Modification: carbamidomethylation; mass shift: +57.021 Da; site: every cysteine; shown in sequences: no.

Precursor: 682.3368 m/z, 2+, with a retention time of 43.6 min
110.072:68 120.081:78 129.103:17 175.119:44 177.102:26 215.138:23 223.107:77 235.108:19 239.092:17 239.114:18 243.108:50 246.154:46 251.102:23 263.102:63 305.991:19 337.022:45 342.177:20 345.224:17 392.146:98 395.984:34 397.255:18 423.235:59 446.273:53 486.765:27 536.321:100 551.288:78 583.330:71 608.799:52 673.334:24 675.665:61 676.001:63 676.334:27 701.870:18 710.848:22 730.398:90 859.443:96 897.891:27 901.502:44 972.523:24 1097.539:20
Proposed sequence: FDELEFHTVAR - 0.99
Elemental formula: C62H90N16O19; Calculated mass: 1362.6568 Da; Mass error: +1.6 ppm; Share of listed intensity explained: 54%; Protein: Ferredoxin-fold anticodon-binding domain-containing protein 1 (FDXACB1, Q9BRP7); Taxon: Homo sapiens; Neutral mass: 1362.659 Da; Order not shown by the fragments: none
Annotation: 392.146 = b3 | 859.443 = y7 | 730.398 = y6 | 120.081 = imm F | 551.288 = y9 2+ | 583.330 = y5 | 110.072 = imm H | 263.102 = b2 | 446.273 = y4 | 608.799 = y10 2+ | 246.154 = y2 | 175.119 = y1 | 486.765 = y8 2+ | 972.523 = y8 | 673.334 = precursor-H2O 2+ | 235.108 = a2 | 239.114 = internal-HT | 345.224 = y3

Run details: Source species: Homo sapiens. Precursors were fragmented using HCD.